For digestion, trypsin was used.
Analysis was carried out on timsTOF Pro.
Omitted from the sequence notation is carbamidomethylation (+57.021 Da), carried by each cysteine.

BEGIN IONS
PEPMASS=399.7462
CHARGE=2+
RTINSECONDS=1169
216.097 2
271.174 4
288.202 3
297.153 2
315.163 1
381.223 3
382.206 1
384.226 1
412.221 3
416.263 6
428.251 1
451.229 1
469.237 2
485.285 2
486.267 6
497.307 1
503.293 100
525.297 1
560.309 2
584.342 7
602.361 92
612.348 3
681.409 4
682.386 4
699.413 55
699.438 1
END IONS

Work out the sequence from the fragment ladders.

The precursor appears at m/z 399.7462 with charge 2+; its neutral mass is 797.478 Da.

y series, read from the C-terminus, starting from water plus a proton (19.018):
y2 288.202: +269.184 = a mass that would fit L/I + R
y3 416.263: +128.061 = Q
y4 503.293: +87.030 = S
y5 602.361: +99.068 = V
y6 699.413: +97.052 = P
Mass difference, last y ion to MH+: 99.07 = V

Reading, N- to C-terminus: VPVSQ[269.184] (unresolved stretches are given as masses).

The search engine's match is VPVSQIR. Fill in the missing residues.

IR accounts for the 269.184 gap (calc. 269.185).
Its calculated mass is 797.476 Da, and the precursor gives 797.478.

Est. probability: 0.99
Fragment assignments: 288.202 is y2 +IR, 416.263 is y3 +Q, 503.293 is y4 +S, 602.361 is y5 +V, 699.413 is y6 +P, 271.174 is y2-17, 485.285 is y4-18, 486.267 is y4-17, 681.409 is y6-18, 682.386 is y6-17, 216.097 is internal-SQ, 297.153 is internal-VSQ-18, 315.163 is internal-VSQ, 412.221 is internal-PVSQ, 428.251 is internal-VSQI